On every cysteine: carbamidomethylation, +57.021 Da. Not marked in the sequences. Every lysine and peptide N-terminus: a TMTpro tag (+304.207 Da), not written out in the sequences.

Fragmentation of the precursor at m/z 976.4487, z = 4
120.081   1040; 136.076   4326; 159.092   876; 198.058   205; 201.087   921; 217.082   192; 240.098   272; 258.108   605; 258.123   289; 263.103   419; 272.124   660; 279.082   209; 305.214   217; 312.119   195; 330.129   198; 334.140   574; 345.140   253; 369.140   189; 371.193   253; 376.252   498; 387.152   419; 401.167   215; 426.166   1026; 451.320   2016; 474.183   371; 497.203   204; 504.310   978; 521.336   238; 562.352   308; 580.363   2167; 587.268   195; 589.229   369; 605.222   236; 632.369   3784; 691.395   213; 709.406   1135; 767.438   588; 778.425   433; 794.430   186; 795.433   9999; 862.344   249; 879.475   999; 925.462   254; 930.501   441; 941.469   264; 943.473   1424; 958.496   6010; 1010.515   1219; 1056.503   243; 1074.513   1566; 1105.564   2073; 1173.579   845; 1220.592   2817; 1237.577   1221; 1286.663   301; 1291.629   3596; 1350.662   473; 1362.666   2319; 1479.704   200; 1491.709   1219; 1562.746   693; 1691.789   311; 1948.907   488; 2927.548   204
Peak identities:
m/z 451.320: y1 +K
m/z 580.363: y2 +E
m/z 709.406: y3 +E
m/z 943.473: y5 +M(ox)S
m/z 1074.513: y6 +M
m/z 1237.577: y7 +Y
m/z 1350.662: y8 +L
m/z 1479.704: y9 +E
m/z 376.252: b1 +A
m/z 504.310: b2 +Q
m/z 632.369: b3 +Q
m/z 795.433: b4 +Y
m/z 958.496: b5 +Y
m/z 1105.564: b6 +F
m/z 1220.592: b7 +D
m/z 1291.629: b8 +A
m/z 1362.666: b9 +A
m/z 1491.709: b10 +E
m/z 1562.746: b11 +A
m/z 1691.789: b12 +E
m/z 1948.907: b14 +AW
m/z 562.352: y2-H2O
m/z 691.395: y3-H2O
m/z 778.425: y4-H2O
m/z 879.475: y5-CH4SO
m/z 925.462: y5-H2O
m/z 1010.515: y6-CH4SO
m/z 1056.503: y6-H2O
m/z 1173.579: y7-CH4SO
m/z 1286.663: y8-CH4SO
m/z 941.469: b5-NH3
m/z 767.438: a4
m/z 930.501: a5
m/z 201.087: internal AE
m/z 217.082: internal SE
m/z 240.098: internal EQ-H2O
m/z 258.108: internal EQ
m/z 258.123: internal AW
m/z 263.103: internal FD
m/z 272.124: internal AAE
m/z 279.082: internal MM(ox)
m/z 312.119: internal EAE-H2O
m/z 330.129: internal EAE
m/z 334.140: internal FDA
m/z 345.140: internal SEQ
m/z 369.140: internal EQE-H2O
m/z 371.193: internal QEL
m/z 387.152: internal EQE
m/z 401.167: internal AEAE
m/z 426.166: internal YFD
m/z 474.183: internal SEQE
m/z 497.203: internal YFDA
m/z 589.229: internal YYFD
m/z 120.081: imm(F)
m/z 136.076: imm(Y)
m/z 159.092: imm(W)
m/z 305.214: whole tag
Best match: AQQYYFDAAEAEAWMSEQELYMM(ox)SEEK (firm, 99%)
Molecular formula: C160[13C]14H254N34[15N]4O57S3 | Mass error: -0.0 ppm | Cleavages seen: 21 of 26 | From protein: Spectrin beta chain (Sptbn1, A6JQC5) | Position in protein: 1594-1620 | Species: Rattus norvegicus | Measured neutral mass: 3901.766 Da

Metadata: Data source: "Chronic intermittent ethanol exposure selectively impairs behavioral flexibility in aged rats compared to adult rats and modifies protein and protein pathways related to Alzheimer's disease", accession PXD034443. The sample analysed here came from Rattus norvegicus. Sample conditions: material: hippocampus; time: aged (70 weeks old at start); tmt mix: ethanol gavage and water gavage rats; fraction: 15. Protease for the digest: trypsin. Source instrument: Q Exactive HF.